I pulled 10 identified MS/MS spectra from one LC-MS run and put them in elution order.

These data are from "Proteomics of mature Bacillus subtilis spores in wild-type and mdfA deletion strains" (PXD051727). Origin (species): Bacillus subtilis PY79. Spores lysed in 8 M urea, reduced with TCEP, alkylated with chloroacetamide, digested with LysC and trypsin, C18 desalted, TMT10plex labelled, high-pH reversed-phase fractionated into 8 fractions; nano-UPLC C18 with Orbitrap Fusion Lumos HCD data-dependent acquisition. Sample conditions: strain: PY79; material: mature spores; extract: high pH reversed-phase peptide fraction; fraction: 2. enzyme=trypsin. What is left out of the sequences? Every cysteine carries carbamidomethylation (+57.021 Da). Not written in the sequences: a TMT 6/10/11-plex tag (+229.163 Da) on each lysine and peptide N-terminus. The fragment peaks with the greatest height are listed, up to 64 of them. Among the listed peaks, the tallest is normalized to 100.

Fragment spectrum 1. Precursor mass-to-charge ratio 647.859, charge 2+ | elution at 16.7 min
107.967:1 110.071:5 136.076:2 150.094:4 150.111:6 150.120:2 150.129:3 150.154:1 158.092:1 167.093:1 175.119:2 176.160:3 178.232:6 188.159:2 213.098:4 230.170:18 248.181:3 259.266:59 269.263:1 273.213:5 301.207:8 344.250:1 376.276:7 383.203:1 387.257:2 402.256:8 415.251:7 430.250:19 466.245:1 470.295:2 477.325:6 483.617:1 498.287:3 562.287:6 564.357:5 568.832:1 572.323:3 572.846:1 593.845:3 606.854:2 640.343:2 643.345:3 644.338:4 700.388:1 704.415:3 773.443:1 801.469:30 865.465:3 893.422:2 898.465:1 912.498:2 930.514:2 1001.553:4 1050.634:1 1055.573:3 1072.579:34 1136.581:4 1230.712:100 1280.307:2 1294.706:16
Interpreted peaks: 376.276 (y1 +K), 477.325 (y2 +T), 564.357 (y3 +S), 865.465 (y6 +PGM[+15.9949]), 301.207 (b1 +A), 430.250 (b2 +E), 704.415 (y5-CH4SO), 801.469 (y6-CH4SO), 930.514 (y7-CH4SO), 273.213 (a1), 402.256 (a2), 1294.706 (precursor), 230.170 (tag ion)
Possible peptides:
- AEPGM[+15.9949]STK, fairly confident
Molecular formula: C49[13C]8H97N11[15N]2O18S | Intensity explained: 30% | Organism: Bacillus subtilis | Order taken from the database: P3-M5

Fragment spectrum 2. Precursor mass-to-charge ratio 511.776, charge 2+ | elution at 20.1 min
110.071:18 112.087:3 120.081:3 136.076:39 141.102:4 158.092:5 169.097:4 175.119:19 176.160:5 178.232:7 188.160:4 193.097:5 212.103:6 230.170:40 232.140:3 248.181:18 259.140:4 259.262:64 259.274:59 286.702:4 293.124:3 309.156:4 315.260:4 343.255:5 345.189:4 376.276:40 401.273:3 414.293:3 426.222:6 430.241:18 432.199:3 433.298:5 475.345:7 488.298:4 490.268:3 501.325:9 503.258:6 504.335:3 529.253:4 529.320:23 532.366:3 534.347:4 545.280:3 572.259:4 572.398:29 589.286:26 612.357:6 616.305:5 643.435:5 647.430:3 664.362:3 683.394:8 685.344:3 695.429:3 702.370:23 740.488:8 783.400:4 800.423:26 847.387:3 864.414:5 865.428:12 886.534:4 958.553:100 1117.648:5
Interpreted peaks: 175.119 (y1 +R), 343.255 (b1 +L), 414.293 (b2 +A), 529.320 (b3 +D), 158.092 (y1-NH3), 259.140 (y2-NH3), 430.241 (y4-CH4SO), 616.305 (y6-CH4SO), 612.357 (b4-CH4SO), 683.394 (b5-CH4SO), 315.260 (a1), 501.325 (a3), 503.258 (precursor-NH3++), 112.087 (imm R-NH3), 230.170 (tag ion)
Possible peptides:
- LADM[+15.9949]ATR, fairly confident
Molecular formula: C39[13C]4H76N11[15N]O14S | Intensity explained: 21% | Organism: Bacillus subtilis | Order taken from the database: M4-T6

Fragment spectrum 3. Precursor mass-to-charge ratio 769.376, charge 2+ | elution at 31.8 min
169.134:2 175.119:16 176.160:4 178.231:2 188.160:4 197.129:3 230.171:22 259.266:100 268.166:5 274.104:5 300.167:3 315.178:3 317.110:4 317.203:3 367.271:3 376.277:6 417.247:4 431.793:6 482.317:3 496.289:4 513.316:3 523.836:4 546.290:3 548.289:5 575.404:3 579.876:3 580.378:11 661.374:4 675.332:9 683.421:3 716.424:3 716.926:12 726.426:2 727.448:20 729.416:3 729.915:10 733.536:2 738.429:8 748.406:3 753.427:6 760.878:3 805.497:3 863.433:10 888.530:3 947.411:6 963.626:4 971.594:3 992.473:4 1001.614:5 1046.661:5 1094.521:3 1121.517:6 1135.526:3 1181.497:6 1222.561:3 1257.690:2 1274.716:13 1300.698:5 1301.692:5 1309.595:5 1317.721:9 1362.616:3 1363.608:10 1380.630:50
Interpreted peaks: 175.119 (y1 +R), 417.247 (y3 +IE), 546.290 (y4 +E), 675.332 (y5 +E), 317.203 (b1 +S), 548.289 (b4 +SSG), 661.374 (b5 +L), 748.406 (b6 +S), 863.433 (b7 +D), 992.473 (b8 +E), 1121.517 (b9 +E), 230.171 (tag ion)
Possible peptides:
- SSSGLSDEEIER, fairly confident
Molecular formula: C59[13C]4H105N16[15N]O27 | Intensity explained: 18% | Organism: Bacillus subtilis | Order taken from the database: S2-G4, I10-E11

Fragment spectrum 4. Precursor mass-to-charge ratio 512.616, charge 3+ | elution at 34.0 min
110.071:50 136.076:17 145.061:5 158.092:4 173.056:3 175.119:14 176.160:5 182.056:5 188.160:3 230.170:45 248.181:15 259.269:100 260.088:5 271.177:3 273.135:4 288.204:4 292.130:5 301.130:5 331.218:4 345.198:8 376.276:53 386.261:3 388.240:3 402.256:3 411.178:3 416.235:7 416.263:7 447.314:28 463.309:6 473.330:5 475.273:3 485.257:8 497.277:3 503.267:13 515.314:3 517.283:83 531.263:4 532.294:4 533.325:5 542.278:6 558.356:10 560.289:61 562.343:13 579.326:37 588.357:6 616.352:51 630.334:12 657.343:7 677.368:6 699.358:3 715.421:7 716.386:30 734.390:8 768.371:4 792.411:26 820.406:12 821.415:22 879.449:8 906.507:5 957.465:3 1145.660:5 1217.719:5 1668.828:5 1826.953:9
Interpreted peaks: 376.276 (y1 +K), 447.314 (y2 +A), 562.343 (y3 +D), 677.368 (y4 +D), 734.390 (y5 +G), 821.415 (y6 +S), 331.218 (b1 +T), 402.256 (b2 +A), 517.283 (b3 +D), 616.352 (b4 +V), 715.421 (b5 +V), 716.386 (y5-H2O), 588.357 (a4), 260.088 (internal-SGD), 230.170 (tag ion)
Possible peptides:
- TADVVSGDDAK, confident
Molecular formula: C59[13C]8H112N14[15N]2O24 | Intensity explained: 40% | Organism: Bacillus subtilis | Order taken from the database: none
Likely co-fragmented peptide: DASGPYHYQLR [z=3] - 175.119 (y1), 288.204 (y2), 416.235 (b2), 416.263 (y3), 503.267 (b3), 560.289 (b4), 579.326 (y4), 657.343 (b5), 820.406 (b6), 879.449 (y6), 957.465 (b7)

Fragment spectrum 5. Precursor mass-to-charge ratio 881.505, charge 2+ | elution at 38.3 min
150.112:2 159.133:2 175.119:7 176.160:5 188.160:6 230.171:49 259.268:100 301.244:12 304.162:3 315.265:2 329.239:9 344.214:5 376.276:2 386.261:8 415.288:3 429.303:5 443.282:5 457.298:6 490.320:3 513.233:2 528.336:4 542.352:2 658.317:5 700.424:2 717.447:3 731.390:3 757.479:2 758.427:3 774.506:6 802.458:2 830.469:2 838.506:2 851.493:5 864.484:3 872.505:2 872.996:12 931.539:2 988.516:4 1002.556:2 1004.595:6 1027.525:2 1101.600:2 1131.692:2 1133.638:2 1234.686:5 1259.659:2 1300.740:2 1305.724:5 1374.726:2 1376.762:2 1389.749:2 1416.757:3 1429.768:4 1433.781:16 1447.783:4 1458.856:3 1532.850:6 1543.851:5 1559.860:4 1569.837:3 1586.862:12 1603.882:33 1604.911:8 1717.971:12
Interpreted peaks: 175.119 (y1 +R), 304.162 (y2 +E), 774.506 (y4 +LK), 1004.595 (y6 +TE), 1133.638 (y7 +E), 1234.686 (y8 +T), 1305.724 (y9 +A), 1376.762 (y10 +A), 1433.781 (y11 +G), 329.239 (b1 +V), 386.261 (b2 +G), 457.298 (b3 +A), 528.336 (b4 +A), 758.427 (b6 +TE), 988.516 (b8 +TE), 1101.600 (b9 +L), 1458.856 (b10 +K), 757.479 (y4-NH3), 1416.757 (y11-NH3), 301.244 (a1), 429.303 (a3), 872.505 (precursor-H2O++), 872.996 (precursor-NH3++), 230.171 (tag ion)
Possible peptides:
- VGAATETELKER, confident
Molecular formula: C70[13C]8H134N18[15N]2O25 | Intensity explained: 39% | Organism: Bacillus subtilis | Order taken from the database: T7-E8

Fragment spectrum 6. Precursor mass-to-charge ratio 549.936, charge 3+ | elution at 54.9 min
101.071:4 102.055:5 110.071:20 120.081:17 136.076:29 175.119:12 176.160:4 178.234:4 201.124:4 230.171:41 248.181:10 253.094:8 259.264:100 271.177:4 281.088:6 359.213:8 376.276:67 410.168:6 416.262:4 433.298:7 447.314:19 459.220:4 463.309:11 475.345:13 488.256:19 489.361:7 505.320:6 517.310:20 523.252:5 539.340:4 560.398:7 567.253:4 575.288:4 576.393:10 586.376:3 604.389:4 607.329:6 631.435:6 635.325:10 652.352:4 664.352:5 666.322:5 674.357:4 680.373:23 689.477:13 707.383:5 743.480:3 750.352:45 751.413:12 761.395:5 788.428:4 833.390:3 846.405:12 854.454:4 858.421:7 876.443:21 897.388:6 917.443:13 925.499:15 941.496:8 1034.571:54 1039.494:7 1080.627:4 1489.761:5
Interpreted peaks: 175.119 (y1 +R), 416.262 (y3 +QL), 517.310 (y4 +T), 680.373 (y5 +Y), 751.413 (y6 +A), 359.213 (b1 +E), 488.256 (b2 +E), 635.325 (b3 +F), 750.352 (b4 +D), 897.388 (b5 +M[+15.9949]), 271.177 (y2-NH3), 833.390 (b5-CH4SO), 607.329 (a3), 101.071 (imm Q), 102.055 (imm E), 120.081 (imm F), 136.076 (imm Y), 230.171 (tag ion)
Possible peptides:
- EEFDM[+15.9949]AYTQLR, confident
Molecular formula: C69[13C]4H111N16[15N]O24S | Intensity explained: 33% | Organism: Bacillus subtilis | Order taken from the database: Q9-L10

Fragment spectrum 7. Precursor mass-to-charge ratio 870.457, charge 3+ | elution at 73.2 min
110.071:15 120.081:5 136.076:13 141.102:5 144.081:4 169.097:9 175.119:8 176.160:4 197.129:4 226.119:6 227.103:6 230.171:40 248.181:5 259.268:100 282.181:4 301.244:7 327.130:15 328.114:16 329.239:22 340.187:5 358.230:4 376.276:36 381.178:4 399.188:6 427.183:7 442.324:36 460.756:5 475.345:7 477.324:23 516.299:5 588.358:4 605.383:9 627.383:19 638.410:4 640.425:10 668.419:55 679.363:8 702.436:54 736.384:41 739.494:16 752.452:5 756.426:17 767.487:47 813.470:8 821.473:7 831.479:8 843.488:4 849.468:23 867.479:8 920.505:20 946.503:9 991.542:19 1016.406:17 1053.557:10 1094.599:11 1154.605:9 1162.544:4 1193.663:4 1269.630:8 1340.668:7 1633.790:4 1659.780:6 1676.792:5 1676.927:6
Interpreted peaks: 376.276 (y1 +K), 477.324 (y2 +T), 605.383 (y3 +Q), 702.436 (y4 +P), 831.479 (y5 +E), 946.503 (y6 +D), 329.239 (b1 +V), 442.324 (b2 +L), 668.419 (b4 +PE), 767.487 (b5 +V), 588.358 (y3-NH3), 813.470 (y5-H2O), 301.244 (a1), 640.425 (a4), 739.494 (a5), 327.130 (internal-PND), 340.187 (internal-LPE), 230.171 (tag ion)
Possible peptides:
- VLPEVPNDVIDNEDEPQTK, fairly confident
Molecular formula: C108[13C]8H187N25[15N]2O40 | Intensity explained: 44% | Organism: Bacillus subtilis | Order taken from the database: P3-E4, P6-E13

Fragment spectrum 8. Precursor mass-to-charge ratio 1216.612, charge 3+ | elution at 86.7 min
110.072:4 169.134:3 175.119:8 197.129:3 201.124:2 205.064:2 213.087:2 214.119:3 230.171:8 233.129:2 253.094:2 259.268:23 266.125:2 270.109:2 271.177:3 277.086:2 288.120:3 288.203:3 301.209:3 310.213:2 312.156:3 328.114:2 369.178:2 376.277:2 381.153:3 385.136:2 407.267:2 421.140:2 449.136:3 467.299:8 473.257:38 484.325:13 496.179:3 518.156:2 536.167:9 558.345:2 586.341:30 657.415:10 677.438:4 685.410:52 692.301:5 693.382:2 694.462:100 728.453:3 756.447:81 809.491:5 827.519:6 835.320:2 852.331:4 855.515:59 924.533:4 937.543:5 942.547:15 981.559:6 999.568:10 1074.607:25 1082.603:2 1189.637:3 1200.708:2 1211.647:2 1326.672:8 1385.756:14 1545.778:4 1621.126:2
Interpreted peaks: 175.119 (y1 +R), 288.203 (y2 +L), 484.325 (y4 +PV), 694.462 (y6 +PL), 809.491 (y7 +D), 937.543 (y8 +Q), 1074.607 (y9 +H), 1189.637 (y10 +D), 1385.756 (y12 +PV), 693.382 (y12++), 1545.778 (y13 +C), 301.209 (b1 +A), 473.257 (b3 +GD), 586.341 (b4 +L), 685.410 (b5 +V), 756.447 (b6 +A), 855.515 (b7 +V), 942.547 (b8 +S), 999.568 (b9 +G), 271.177 (y2-NH3), 467.299 (y4-NH3), 677.438 (y6-NH3), 924.533 (b8-H2O), 981.559 (b9-H2O), 1082.603 (b10-CH4SO), 1211.647 (b11-CH4SO), 1326.672 (b12-CH4SO), 558.345 (a4), 657.415 (a5), 728.453 (a6), 827.519 (a7), 169.134 (internal-PV-CO), 197.129 (internal-PV), 201.124 (internal-TV), 205.064 (internal-GM[+15.9949]), 213.087 (internal-DP), 214.119 (internal-NV), 253.094 (internal-DH), 266.125 (internal-HQ), 270.109 (internal-GET-H2O), 277.086 (internal-M[+15.9949]E), 288.120 (internal-GET), 310.213 (internal-LPV), 312.156 (internal-PVD), 381.153 (internal-DHQ), 407.267 (internal-PLPV), 421.140 (internal-SGM[+15.9949]E), 449.136 (internal-GM[+15.9949]ED), 496.179 (internal-DHQD), 692.301 (internal-PVDHQD), 110.072 (imm H), 230.171 (tag ion)
Possible peptides:
- AGDLVAVSGM[+15.9949]EDINVGETVCPVDHQDPLPVLR, confident
Molecular formula: C153[13C]4H256N41[15N]O53S2 | Intensity explained: 91% | Organism: Bacillus subtilis | Order taken from the database: G2-D3, M10-V19, P21-V22, P27-L28, P29-V30

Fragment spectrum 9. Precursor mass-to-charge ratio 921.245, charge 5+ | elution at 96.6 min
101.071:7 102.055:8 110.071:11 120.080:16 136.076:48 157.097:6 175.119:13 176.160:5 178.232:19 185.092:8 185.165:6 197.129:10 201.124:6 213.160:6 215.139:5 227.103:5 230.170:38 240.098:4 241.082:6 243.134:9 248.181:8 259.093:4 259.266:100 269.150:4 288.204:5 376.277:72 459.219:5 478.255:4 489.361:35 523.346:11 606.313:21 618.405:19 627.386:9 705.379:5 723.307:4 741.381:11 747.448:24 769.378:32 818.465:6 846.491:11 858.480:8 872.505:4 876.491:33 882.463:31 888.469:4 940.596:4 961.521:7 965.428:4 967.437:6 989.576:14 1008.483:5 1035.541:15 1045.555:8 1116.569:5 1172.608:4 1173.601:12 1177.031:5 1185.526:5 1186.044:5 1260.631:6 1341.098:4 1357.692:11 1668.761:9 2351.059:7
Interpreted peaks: 376.277 (y1 +K), 489.361 (y2 +L), 618.405 (y3 +E), 747.448 (y4 +E), 876.491 (y5 +E), 989.576 (y6 +I), 478.255 (b2 +TM[+15.9949]), 606.313 (b3 +Q), 769.378 (b4 +Y), 882.463 (b5 +L), 1116.569 (b7 +YA), 858.480 (y5-H2O), 705.379 (b4-CH4SO), 818.465 (b5-CH4SO), 741.381 (a4), 201.124 (internal-LS), 215.139 (internal-LE-CO), 241.082 (internal-EE-H2O), 243.134 (internal-LE), 259.093 (internal-EE), 101.071 (imm Q), 102.055 (imm E), 110.071 (imm H), 120.080 (imm F), 136.076 (imm Y), 230.170 (tag ion)
Possible peptides:
- TM[+15.9949]QYLYANGDQHVFM[+15.9949]DTSSYEQLELSATQIEEELK, fairly confident
Molecular formula: C195[13C]8H311N45[15N]2O70S2 | Intensity explained: 57% | Organism: Bacillus subtilis | Order taken from the database: T1-M2, Y6-A7, N8-Q29

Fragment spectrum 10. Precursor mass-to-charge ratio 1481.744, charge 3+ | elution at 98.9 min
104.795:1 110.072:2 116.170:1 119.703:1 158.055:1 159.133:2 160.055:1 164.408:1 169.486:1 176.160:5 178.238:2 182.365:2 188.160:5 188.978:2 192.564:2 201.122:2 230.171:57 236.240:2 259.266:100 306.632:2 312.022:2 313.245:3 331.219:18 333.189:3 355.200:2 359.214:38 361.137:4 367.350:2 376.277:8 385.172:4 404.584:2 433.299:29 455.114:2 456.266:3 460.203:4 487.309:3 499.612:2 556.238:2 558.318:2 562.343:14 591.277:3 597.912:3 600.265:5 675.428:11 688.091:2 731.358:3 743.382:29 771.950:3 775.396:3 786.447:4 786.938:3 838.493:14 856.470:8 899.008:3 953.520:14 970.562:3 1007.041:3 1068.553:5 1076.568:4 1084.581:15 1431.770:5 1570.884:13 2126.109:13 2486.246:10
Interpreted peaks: 376.277 (y1 +K), 433.299 (y2 +G), 562.343 (y3 +E), 675.428 (y4 +L), 838.493 (y5 +Y), 953.520 (y6 +D), 1068.553 (y7 +D), 359.214 (b1 +E), 456.266 (b2 +P), 743.382 (b5 +TAD), 856.470 (b6 +L), 1084.581 (b8 +LD), 1570.884 (b10 +EK), 2126.109 (b15), 331.219 (a1), 385.172 (internal-PTAD), 487.309 (internal-EK), 556.238 (internal-PQQSD), 230.171 (tag ion)
Possible peptides:
- EPTADLLDEKPQQSDETELGISYDEIDDYLEGK, fairly confident
Molecular formula: C185[13C]12H307N40[15N]3O72 | Intensity explained: 58% | Organism: Bacillus subtilis | Order taken from the database: T3-D5, L7-D8, E9-K10, P11-D15, E16-I26